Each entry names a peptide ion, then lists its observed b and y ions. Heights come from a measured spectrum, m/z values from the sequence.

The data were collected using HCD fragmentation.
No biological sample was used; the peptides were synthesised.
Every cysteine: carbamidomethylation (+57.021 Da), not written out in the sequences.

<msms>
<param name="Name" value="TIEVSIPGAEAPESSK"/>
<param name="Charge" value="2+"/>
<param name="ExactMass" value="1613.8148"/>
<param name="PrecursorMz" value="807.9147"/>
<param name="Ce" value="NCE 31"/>
<peak_mz>215.1390 321.1768 344.1816 443.2500 486.7353 530.2820 547.2722 618.3093 747.3519 818.3890 875.4105 972.4633 1085.5474 1172.5793 1271.6478 1400.6903</peak_mz>
<int>0.23 0.05 0.27 0.05 0.05 0.05 0.44 0.15 0.04 0.03 0.05 1.00 0.05 0.09 0.03 0.02</int>
<label>"b2" "y3" "b3" "b4" "y10++" "b5" "y5" "y6" "y7" "y8" "y9" "y10" "y11" "y12" "y13" "y14"</label>
</msms>

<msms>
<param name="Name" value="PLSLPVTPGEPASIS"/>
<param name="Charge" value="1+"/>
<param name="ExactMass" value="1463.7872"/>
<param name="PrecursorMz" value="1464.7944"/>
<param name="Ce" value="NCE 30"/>
<peak_mz>211.1441 298.1761 411.2602 474.2558 508.3130 603.2985 607.3813 708.4291 757.3727 805.4818 858.4203 862.5033 991.5459 1054.5415 1159.6357 1167.6256 1246.6677 1359.7518</peak_mz>
<int>0.08 0.44 0.26 0.48 0.13 0.02 0.07 0.20 1.00 0.01 0.34 0.02 0.17 0.27 0.03 0.04 0.02 0.03</int>
<label>"b2" "b3" "b4" "y5" "b5" "y6" "b6" "b7" "y8" "b8" "y9" "b9" "b10" "y11" "b12" "y12" "b13" "b14"</label>
</msms>

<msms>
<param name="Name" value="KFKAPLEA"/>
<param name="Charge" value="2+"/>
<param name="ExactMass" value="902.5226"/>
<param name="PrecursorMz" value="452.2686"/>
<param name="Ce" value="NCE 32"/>
<peak_mz>219.0975 276.1707 286.6814 343.2234 404.2656 407.7447 429.2344 475.3027 500.2715 572.3555 628.3665 685.4396 775.4349 814.4822</peak_mz>
<int>0.29 0.43 0.43 0.43 0.14 0.43 1.00 0.57 0.43 0.14 0.43 0.71 0.71 0.14</int>
<label>"y2" "b2" "b5++" "b6++" "b3" "b7++" "y4" "b4" "y5" "b5" "y6" "b6" "y7" "b7"</label>
</msms>

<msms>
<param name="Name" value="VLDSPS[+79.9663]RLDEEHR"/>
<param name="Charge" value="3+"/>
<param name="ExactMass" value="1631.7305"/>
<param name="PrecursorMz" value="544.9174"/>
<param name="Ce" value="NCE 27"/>
<peak_mz>175.1190 213.1598 312.1779 328.1867 415.2187 441.2205 477.7412 512.2715 570.2631 609.7668 653.2828 685.2900 710.7963 767.3383</peak_mz>
<int>0.08 0.34 0.11 0.09 0.03 0.03 0.03 0.18 0.07 0.06 0.39 0.04 1.00 0.45</int>
<label>"y1" "b2" "y2" "b3" "b4" "y3" "y7++" "b5" "y4" "y9++" "y10++" "y5" "y11++" "y12++"</label>
</msms>

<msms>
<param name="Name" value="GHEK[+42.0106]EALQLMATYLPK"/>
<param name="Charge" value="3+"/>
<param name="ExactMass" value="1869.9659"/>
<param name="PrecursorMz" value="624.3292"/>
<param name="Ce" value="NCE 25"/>
<peak_mz>147.1128 244.1656 347.6614 357.2496 404.2034 412.2227 468.2327 494.2358 520.3130 524.7747 532.7941 589.3361 590.2950 621.3607 623.2784 624.8547 625.8135 676.3373 692.3978 694.3155 807.3995 823.4382 935.4581 936.5223 1048.5422 1064.5809</peak_mz>
<int>0.03 0.37 0.24 0.08 0.45 0.10 0.57 0.02 0.10 0.67 0.07 0.03 0.11 0.36 0.14 0.09 0.07 0.07 0.89 0.72 0.49 1.00 0.78 0.87 0.28 0.24</int>
<label>"y1" "y2" "b6++" "y3" "b7++" "y7++" "b8++" "b4" "y4" "b9++" "y9++" "y10++" "b10++" "y5" "b5" "y11++" "b11++" "b12++" "y6" "b6" "b7" "y7" "b8" "y8" "b9" "y9"</label>
</msms>

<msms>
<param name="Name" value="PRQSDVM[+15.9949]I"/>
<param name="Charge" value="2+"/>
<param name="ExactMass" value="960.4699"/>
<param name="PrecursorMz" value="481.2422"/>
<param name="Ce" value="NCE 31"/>
<peak_mz>132.1019 254.1611 279.1373 292.6430 342.1772 382.2197 415.6949 469.2518 584.2787 683.3471 830.3825</peak_mz>
<int>0.09 0.06 0.19 0.29 0.16 0.01 0.09 0.03 1.00 0.97 0.24</int>
<label>"y1" "b2" "y2" "b5++" "b6++" "b3" "b7++" "b4" "b5" "b6" "b7"</label>
</msms>

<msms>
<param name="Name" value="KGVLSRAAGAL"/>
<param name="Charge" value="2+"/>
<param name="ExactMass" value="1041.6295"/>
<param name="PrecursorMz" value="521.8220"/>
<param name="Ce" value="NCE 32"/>
<peak_mz>132.1019 186.1237 203.1390 260.1605 285.1921 392.2454 398.2762 420.7561 456.2747 558.3358 641.4093 645.3679 758.4519 840.5050 857.5203 911.5421 914.5418</peak_mz>
<int>0.11 0.06 0.05 0.01 0.09 0.07 0.07 0.07 0.24 0.04 0.02 0.30 0.45 0.04 0.23 0.07 1.00</int>
<label>"y1" "b2" "y2" "y3" "b3" "b8++" "b4" "b9++" "b10++" "y6" "b6" "y7" "y8" "b9" "y9" "b10" "y10"</label>
</msms>

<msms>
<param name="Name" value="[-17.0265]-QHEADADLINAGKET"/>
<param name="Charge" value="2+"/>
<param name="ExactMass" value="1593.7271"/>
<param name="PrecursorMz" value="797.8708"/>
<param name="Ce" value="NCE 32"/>
<peak_mz>249.0982 377.2031 378.1408 434.2245 449.1779 505.2617 564.2049 619.3046 635.2420 732.3887 738.3417 750.2689 863.3530 960.4996 976.4371 1090.4800 1161.5171 1217.6008 1218.5386 1346.6434</peak_mz>
<int>1.00 0.13 0.81 0.28 0.36 0.15 0.54 0.33 0.22 0.19 0.11 0.89 0.50 0.14 0.20 0.14 0.10 0.13 0.13 0.13</int>
<label>"b2" "y3" "b3" "y4" "b4" "y5" "b5" "y6" "b6" "y7" "b14++" "b7" "b8" "y9" "b9" "b10" "b11" "y12" "b12" "y13"</label>
</msms>

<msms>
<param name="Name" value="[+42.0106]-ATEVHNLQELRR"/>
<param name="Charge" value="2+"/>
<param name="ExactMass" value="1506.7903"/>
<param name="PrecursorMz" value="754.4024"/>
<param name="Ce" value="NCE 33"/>
<peak_mz>175.1190 215.1026 344.1452 443.2137 444.3041 533.2993 580.2726 582.8334 647.3547 667.3466 694.3155 697.8786 807.3995 928.5323 1065.5912 1333.6859</peak_mz>
<int>1.00 0.17 0.47 0.12 0.18 0.23 0.19 0.38 0.10 0.11 0.27 0.22 0.14 0.21 0.12 0.13</int>
<label>"y1" "b2" "b3" "b4" "y3" "y8++" "b5" "y9++" "y10++" "b11++" "b6" "y11++" "b7" "y7" "y8" "b11"</label>
</msms>

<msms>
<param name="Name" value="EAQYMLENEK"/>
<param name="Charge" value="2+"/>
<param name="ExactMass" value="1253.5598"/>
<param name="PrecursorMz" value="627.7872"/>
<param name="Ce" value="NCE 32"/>
<peak_mz>147.1128 201.0870 276.1554 329.1456 390.1983 492.2089 519.2409 632.3250 763.3655 926.4288 1054.4874 1125.5245</peak_mz>
<int>0.18 0.13 0.08 0.19 0.41 0.05 0.79 1.00 0.93 0.86 0.11 0.03</int>
<label>"y1" "b2" "y2" "b3" "y3" "b4" "y4" "y5" "y6" "y7" "y8" "y9"</label>
</msms>

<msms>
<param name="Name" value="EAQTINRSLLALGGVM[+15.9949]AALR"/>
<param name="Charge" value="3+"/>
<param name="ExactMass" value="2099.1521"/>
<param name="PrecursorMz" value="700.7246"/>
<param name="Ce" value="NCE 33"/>
<peak_mz>175.1190 201.0870 288.2030 289.1600 329.1456 338.6942 359.2401 367.2049 395.7156 407.2143 430.1932 430.2773 450.7303 452.2577 507.2724 543.2773 563.8144 577.3126 599.3329 676.3810 684.3857 722.4269 733.4025 779.4483 790.4240 813.4213 835.9904 886.5142 900.4534 903.5081 950.5435 974.5452 1013.5374 1087.6293 1126.6215 1197.6586 1310.7427</peak_mz>
<int>0.12 0.05 0.04 0.02 0.05 0.02 0.07 0.01 0.02 0.01 0.01 0.18 0.05 0.05 0.10 0.01 0.07 0.28 0.02 0.08 0.02 0.01 0.25 0.09 1.00 0.05 0.07 0.18 0.12 0.28 0.06 0.25 0.30 0.06 0.15 0.28 0.04</int>
<label>"y1" "b2" "y2" "y5++" "b3" "y6++" "y3" "y7++" "y8++" "b7++" "b4" "y4" "b8++" "y9++" "b9++" "b5" "b10++" "y5" "b11++" "y6" "b13++" "y14++" "y7" "y15++" "y8" "b7" "y16++" "y17++" "b8" "y9" "y18++" "y10" "b9" "y11" "b10" "b11" "b12"</label>
</msms>

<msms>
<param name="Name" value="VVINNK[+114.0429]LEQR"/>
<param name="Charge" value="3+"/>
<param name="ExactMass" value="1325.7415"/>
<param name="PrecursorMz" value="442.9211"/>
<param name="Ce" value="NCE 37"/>
<peak_mz>175.1190 199.1441 303.1775 394.2247 432.2201 451.2462 545.3042 787.4421 901.4850 1015.5280</peak_mz>
<int>0.47 0.37 0.69 0.05 0.74 0.10 1.00 0.32 0.47 0.55</int>
<label>"y1" "b2" "y2" "y5++" "y3" "y6++" "y4" "y5" "y6" "y7"</label>
</msms>

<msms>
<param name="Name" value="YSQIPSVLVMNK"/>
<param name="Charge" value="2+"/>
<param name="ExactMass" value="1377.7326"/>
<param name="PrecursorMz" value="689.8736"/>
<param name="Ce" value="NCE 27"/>
<peak_mz>251.1026 261.1557 379.1612 392.1962 444.2546 491.2646 492.2453 604.3487 703.4171 790.4492 887.5019 1000.5859 1128.6445 1215.6765</peak_mz>
<int>0.03 0.02 0.30 0.06 0.06 0.04 0.11 0.04 0.01 0.02 1.00 0.11 0.03 0.02</int>
<label>"b2" "y2" "b3" "y3" "y8++" "y4" "b4" "y5" "y6" "y7" "y8" "y9" "y10" "y11"</label>
</msms>

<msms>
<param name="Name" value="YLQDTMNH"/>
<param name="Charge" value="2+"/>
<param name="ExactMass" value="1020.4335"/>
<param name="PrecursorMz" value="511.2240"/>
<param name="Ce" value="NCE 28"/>
<peak_mz>156.0768 270.1197 277.1547 401.1602 502.2079 617.2348 745.2933 858.3774</peak_mz>
<int>0.27 0.34 0.34 0.18 0.28 0.67 1.00 0.29</int>
<label>"y1" "y2" "b2" "y3" "y4" "y5" "y6" "y7"</label>
</msms>